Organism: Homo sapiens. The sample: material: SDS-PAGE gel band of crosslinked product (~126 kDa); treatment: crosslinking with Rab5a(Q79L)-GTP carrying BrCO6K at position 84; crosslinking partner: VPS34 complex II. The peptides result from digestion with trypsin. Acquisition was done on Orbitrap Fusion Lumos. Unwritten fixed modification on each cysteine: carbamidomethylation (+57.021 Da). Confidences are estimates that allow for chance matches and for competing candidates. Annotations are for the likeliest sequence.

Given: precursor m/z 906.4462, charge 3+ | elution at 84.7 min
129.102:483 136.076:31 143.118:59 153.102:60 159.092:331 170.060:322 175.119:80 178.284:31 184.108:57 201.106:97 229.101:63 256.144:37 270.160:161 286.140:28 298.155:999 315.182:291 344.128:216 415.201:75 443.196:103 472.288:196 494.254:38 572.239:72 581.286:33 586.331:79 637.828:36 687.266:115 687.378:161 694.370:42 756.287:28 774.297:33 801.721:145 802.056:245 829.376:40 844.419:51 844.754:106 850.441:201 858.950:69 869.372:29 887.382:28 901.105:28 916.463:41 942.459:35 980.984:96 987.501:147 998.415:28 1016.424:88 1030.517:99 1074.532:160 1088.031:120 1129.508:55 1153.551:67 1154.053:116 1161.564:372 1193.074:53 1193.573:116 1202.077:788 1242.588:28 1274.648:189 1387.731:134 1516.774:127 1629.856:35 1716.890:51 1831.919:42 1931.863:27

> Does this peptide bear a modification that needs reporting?
No.

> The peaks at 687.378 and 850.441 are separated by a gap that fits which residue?
Spacing 163.063 -> tyrosine (Y), residue mass 163.063.

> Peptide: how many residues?
Length: 23 residues.

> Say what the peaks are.
y1 at 175.119 | y4 at 472.288 | y5 at 586.331 | y6 at 687.378 | y7 at 850.441 | y8 at 987.501 | y8²⁺ at 494.254 | y9 at 1074.532 | y10 at 1161.564 | y10²⁺ at 581.286 | y11 at 1274.648 | y11²⁺ at 637.828 | y12 at 1387.731 | y12²⁺ at 694.370 | y13 at 1516.774 | y14 at 1629.856 | y15 at 1716.890 | y15²⁺ at 858.950 | y16 at 1831.919 | y16²⁺ at 916.463 | y17²⁺ at 980.984 | y18²⁺ at 1030.517 | y19²⁺ at 1088.031 | y20²⁺ at 1153.551 | y21²⁺ at 1202.077 | y21³⁺ at 801.721 | y22³⁺ at 844.419 | b2 at 315.182 | y21-H2O²⁺ at 1193.074 | y21-NH3²⁺ at 1193.573 | b2-NH3 at 298.155 | PM-CO internal at 201.106 | PM internal at 229.101 | PMD internal at 344.128 | PMDV internal at 443.196 | PMDVE internal at 572.239 | PMDVED internal at 687.266 | Y immonium at 136.076 | W immonium at 159.092 | y21³⁺ isotope at 802.056 | y22³⁺ isotope at 844.754 | y20²⁺ isotope at 1154.053

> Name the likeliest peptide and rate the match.
WKPMDVEDSLELLSSHYTNPTVR
Probability correct: 0.99